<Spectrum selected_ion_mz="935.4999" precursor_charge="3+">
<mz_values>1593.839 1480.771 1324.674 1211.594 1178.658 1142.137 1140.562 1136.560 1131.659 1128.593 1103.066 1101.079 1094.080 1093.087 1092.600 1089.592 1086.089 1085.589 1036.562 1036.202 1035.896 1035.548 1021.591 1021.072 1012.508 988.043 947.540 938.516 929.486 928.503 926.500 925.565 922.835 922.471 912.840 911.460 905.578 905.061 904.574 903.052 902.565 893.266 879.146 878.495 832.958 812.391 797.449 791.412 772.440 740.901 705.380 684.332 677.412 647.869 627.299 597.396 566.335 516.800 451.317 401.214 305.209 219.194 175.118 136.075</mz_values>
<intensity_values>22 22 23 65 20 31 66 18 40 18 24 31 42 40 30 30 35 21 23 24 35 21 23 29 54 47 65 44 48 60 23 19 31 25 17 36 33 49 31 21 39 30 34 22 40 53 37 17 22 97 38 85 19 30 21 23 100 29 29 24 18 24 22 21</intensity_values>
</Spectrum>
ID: [+304.2054]-ATISIQNVYDALAQTVQGPEPQ[+0.9840]R
Estimated probability: 0.98
Modified residues: an iTRAQ 8-plex tag on the N-terminus and deamidation on Q22
Mass error: +4.3 ppm
Intensity explained: 27%
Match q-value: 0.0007
Protein: ShKT domain-containing protein (PTTT1_LOCUS22637, A0A8J9S6U1)
Position in protein: 150-172
Species: Phaeodactylum tricornutum
Precursor neutral mass: 2803.478 Da
Peak assignments:
m/z 684.332: y6
m/z 1140.562: y10
m/z 1211.594: y11
m/z 1012.508: y9
m/z 812.391: y7
m/z 929.486: precursor-H2O(3+)
m/z 1131.659: b8
m/z 911.460: y8
m/z 401.214: y3
m/z 1324.674: y12
m/z 175.118: y1
m/z 1480.771: b11
m/z 627.299: y5
m/z 136.075: immonium Y
m/z 677.412: b4

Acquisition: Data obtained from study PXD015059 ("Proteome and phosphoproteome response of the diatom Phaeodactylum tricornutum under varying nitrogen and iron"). Species sampled: Phaeodactylum tricornutum. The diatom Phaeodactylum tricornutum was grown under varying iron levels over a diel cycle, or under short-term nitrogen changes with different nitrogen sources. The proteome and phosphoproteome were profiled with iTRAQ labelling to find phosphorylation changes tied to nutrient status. Conditions of this sample: material: cells. enzyme=trypsin. Acquisition instrument: LTQ Orbitrap Velos.